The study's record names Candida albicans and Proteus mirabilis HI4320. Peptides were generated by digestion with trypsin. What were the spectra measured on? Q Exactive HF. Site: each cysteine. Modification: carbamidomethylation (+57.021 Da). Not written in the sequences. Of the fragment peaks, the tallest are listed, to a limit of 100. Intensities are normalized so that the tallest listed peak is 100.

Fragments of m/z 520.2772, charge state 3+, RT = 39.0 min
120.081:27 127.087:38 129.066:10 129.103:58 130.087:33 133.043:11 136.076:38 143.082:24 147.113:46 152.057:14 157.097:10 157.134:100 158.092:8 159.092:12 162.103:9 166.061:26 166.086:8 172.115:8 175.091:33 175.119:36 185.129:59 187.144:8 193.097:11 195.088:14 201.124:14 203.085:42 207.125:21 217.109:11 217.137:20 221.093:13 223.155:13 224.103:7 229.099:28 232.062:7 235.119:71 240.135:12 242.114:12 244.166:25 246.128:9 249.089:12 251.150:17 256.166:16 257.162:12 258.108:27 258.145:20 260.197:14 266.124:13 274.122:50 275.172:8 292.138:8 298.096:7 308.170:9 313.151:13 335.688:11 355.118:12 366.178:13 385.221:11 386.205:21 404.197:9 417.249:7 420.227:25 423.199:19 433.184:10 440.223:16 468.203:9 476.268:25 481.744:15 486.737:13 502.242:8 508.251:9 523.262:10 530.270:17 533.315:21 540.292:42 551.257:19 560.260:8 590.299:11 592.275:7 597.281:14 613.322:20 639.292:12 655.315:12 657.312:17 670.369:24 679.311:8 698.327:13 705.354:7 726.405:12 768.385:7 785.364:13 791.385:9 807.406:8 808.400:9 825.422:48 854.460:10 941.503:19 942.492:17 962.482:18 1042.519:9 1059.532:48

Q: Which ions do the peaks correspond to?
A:
mz,ion
147.113,y1
275.172,y2
540.292,y4
655.315,y5
825.422,y7
962.482,y8
481.744,y8++
1059.532,y9
530.270,y9++
185.129,b2
256.166,b3
129.103,y1-H2O
130.087,y1-NH3
257.162,y2-H2O
258.145,y2-NH3
385.221,y3-H2O
386.205,y3-NH3
523.262,y4-NH3
807.406,y7-H2O
808.400,y7-NH3
157.134,a2
274.122,internal AAM
292.138,internal PHG
308.170,internal HGL
366.178,internal LDH
423.199,internal HGLD
657.312,internal PHGLDH

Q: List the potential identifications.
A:
* LAAMIPHGLDHQQK	0.99
Probably mixed in: AADIHLCIK, charge 2, m/z 520.78; its peaks: b2 143.082, b3 258.108, y2 260.197, y3 420.227, b5 508.251, y4 533.315, y5 670.369